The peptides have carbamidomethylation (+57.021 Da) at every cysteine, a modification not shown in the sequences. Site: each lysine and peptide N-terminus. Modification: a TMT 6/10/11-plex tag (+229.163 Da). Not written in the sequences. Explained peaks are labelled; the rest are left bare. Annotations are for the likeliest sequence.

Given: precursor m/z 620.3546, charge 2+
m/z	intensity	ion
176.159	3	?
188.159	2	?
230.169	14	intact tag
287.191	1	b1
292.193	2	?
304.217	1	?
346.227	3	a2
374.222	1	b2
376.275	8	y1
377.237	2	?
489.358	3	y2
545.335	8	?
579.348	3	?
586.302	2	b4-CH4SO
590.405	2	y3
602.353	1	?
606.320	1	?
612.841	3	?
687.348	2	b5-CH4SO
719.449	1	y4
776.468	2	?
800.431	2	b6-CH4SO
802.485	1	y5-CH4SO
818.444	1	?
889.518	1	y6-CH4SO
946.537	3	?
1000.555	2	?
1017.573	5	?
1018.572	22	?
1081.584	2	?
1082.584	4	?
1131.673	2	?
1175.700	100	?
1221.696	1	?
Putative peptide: GSM[Oxidation]ETIK, 0.90
Modifications: oxidation on M3; Molecular formula: C47[13C]8H96N10[15N]2O17S; Calculated mass: 1238.6946 Da; Mass error: +0.0 ppm; Backbone bonds with an ion: 6 of 6; Taxon: Nematostella vectensis; Measured neutral mass: 1238.695 Da; Stretches of unproven order: none

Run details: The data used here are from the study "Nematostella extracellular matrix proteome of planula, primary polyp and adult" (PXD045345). Material from Nematostella vectensis was analysed. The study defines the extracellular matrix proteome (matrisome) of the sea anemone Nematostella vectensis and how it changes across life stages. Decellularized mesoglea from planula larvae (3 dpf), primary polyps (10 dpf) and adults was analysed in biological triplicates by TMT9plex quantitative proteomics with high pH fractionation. Conditions of this sample: material: decellularized mesoglea (extracellular matrix). The digesting enzyme was trypsin. Data acquired on Q Exactive.